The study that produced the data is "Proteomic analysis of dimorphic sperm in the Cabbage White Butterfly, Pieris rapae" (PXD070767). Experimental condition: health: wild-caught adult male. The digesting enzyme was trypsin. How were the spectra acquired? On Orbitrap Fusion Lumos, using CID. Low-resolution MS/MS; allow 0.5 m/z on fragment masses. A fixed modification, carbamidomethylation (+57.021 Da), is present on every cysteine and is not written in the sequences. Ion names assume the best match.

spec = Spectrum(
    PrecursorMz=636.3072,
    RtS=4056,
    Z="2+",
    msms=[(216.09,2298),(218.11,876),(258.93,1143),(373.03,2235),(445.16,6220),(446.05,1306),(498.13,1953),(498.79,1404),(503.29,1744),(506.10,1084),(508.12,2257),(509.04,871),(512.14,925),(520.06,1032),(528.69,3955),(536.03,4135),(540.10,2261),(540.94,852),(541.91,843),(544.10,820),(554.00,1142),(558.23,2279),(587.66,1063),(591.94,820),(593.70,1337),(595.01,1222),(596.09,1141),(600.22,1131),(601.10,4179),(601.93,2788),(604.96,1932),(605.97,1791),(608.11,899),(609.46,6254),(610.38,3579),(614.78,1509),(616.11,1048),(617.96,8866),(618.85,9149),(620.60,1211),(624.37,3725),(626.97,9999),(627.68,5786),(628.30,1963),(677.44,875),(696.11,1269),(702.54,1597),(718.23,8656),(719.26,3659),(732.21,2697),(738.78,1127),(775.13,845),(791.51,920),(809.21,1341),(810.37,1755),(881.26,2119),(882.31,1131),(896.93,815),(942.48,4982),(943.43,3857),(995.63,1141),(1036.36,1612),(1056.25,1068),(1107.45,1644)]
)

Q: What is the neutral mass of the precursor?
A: In daltons, 1270.600, from (m/z − 1.00728) × 2.

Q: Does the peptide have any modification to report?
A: Nope.

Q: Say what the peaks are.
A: [(218.11, "y2"), (445.16, "y4"), (558.23, "y5"), (718.23, "y6"), (881.26, "y7"), (498.13, "y8^2"), (554.00, "b4"), (258.93, "b2-H2O"), (373.03, "b3-H2O"), (536.03, "b4-H2O"), (696.11, "b5-H2O"), (809.21, "b6-H2O"), (1036.36, "b8-H2O"), (1107.45, "b9-H2O"), (626.97, "p-H2O^2"), (446.05, "y4 M+1"), (719.26, "y6 M+1"), (882.31, "y7 M+1")]

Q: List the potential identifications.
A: {"EFNYCINIAK": 0.99}

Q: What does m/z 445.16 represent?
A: The signal at m/z 445.16 is annotated y4: the last 4 residues (NIAK), charge 1+.

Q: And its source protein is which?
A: PPIase cyclophilin-type domain-containing protein (PMACD_LOCUS11522, A0A821VA06, Pieris macdunnoughi), residues 67 to 76.